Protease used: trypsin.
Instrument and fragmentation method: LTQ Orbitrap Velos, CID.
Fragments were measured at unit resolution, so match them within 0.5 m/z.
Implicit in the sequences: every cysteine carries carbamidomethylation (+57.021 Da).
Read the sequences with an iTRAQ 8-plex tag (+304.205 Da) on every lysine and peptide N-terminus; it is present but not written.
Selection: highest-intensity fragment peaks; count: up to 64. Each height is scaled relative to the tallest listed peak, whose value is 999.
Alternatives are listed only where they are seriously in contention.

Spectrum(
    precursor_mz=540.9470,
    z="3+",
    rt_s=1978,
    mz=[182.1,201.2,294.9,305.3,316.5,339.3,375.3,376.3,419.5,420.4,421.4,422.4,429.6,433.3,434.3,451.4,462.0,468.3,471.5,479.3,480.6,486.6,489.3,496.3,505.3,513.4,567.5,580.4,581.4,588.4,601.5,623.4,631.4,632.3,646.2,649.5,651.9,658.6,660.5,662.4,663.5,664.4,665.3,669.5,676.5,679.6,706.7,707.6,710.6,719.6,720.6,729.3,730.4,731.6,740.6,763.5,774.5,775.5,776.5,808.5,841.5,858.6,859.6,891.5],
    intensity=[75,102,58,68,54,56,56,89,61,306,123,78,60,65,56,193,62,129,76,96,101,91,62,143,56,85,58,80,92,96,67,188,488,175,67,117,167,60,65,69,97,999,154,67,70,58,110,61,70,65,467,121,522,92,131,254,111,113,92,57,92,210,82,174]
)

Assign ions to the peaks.
y1 +Y at 182.1, y3 +GH at 376.3, y5 +VR at 631.4, y6 +V at 730.4, y7 +Q at 858.6, y8^2 +V at 479.3, y10^2 +DE at 601.5, b1 +D at 420.4, b3 +DE at 664.4, b4 +V at 763.5, b5 +Q at 891.5, b8^2 +VVR at 623.4, b9^2 +G at 651.9, b10^2 +H at 720.6, y7-17 at 841.5, y5 M+1 at 632.3, b3 M+1 at 665.3, y6 M+1 at 731.6, y7 M+1 at 859.6

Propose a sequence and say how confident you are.
DDEVQVVRGHY
Posterior probability: 0.99

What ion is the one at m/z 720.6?
The peak at m/z 720.6 belongs to b10^2, i.e. the first 10 residues (DDEVQVVRGH), charge 2+.

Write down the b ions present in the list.
b1, b3, b4, b5, b8, b9 and b10.